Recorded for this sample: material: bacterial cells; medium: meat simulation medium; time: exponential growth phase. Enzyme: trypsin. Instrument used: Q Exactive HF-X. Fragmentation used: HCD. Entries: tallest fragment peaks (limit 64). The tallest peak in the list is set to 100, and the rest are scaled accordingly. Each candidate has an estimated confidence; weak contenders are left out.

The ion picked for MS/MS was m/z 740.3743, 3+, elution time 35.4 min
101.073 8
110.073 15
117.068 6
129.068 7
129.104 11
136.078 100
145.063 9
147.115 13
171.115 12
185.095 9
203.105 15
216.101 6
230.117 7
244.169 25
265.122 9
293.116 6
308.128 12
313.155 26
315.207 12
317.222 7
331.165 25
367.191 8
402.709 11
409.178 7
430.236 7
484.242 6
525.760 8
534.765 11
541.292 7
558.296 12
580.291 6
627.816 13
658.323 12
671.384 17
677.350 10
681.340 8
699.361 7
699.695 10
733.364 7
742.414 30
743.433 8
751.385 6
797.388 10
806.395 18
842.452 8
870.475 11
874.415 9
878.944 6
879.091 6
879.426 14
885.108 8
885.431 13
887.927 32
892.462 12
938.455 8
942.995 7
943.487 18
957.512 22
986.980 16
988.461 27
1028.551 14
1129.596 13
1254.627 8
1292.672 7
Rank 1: AGTMTTVH(+57.02)AYTASQALQDAPK, tentative; (+57.02)-AGTMTTVHAYTASQALQDAPK, speculative; AGTM(+57.02)TTVHAYTASQALQDAPK, speculative
Measured neutral mass: 2218.101 Da
Explained peaks (top candidate): [(147.115, "y1"), (244.169, "y2"), (315.207, "y3"), (430.236, "y4"), (558.296, "y5"), (671.384, "y6"), (742.414, "y7"), (870.475, "y8"), (957.512, "y9"), (1028.551, "y10"), (1129.596, "y11"), (1292.672, "y12"), (129.068, "b2"), (230.117, "b3"), (129.104, "y1-H2O"), (986.980, "y18-NH3²⁺"), (101.073, "a2"), (185.095, "internal-TT-H2O"), (203.105, "internal-TT"), (216.101, "internal-SQ"), (265.122, "internal-YT"), (110.073, "immonium H"), (136.078, "immonium Y")]